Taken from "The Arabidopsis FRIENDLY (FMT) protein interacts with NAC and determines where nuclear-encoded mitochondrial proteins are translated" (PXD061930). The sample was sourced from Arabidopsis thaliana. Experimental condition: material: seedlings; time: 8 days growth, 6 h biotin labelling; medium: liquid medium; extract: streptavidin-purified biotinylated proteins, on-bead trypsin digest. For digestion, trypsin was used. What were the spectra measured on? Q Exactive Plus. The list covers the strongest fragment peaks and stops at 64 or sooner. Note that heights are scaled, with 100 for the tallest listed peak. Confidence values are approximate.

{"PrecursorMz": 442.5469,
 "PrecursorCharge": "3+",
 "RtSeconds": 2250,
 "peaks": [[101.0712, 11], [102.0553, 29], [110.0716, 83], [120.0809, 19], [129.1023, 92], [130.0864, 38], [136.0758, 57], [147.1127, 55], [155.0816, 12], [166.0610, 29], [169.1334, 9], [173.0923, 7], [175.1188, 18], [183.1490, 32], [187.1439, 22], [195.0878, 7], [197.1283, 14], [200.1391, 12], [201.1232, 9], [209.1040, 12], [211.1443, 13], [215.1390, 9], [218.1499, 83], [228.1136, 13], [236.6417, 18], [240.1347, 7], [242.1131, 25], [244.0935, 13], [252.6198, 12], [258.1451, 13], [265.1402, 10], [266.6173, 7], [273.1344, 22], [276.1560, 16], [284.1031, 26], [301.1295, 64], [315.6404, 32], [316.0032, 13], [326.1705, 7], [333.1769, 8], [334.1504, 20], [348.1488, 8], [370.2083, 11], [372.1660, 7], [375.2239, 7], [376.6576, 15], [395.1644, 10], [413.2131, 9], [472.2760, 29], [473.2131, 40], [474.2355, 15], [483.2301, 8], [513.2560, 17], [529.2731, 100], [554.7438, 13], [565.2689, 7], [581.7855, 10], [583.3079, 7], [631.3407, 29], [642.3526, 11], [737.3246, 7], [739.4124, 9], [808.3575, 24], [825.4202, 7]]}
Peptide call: YHAEGHGLQDAK 99%
Elemental formula: C57H84N18O19 | Calculated monoisotopic mass: 1324.6160 Da | Precursor mass error: +2.2 ppm | Cleavages seen: 9 of 11 | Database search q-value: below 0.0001 | Residues the ladder does not order: G5-H6, L8-Q9
Marked peaks:
m/z 129.1023: y1-H2O
m/z 218.1499: y2
m/z 110.0716: H immonium
m/z 301.1295: b2
m/z 136.0758: Y immonium
m/z 147.1127: y1
m/z 130.0864: y1-NH3
m/z 102.0553: E immonium
m/z 631.3407: y6
m/z 273.1344: a2
m/z 513.2560: y10²⁺
m/z 376.6576: b7²⁺
m/z 554.7438: b10²⁺
m/z 200.1391: y2-H2O
m/z 101.0712: Q immonium
m/z 395.1644: int HAEG
m/z 581.7855: y11²⁺
m/z 201.1232: y2-NH3
m/z 413.2131: y8²⁺
m/z 333.1769: y3
m/z 348.1488: b6²⁺
m/z 825.4202: y8
m/z 372.1660: b3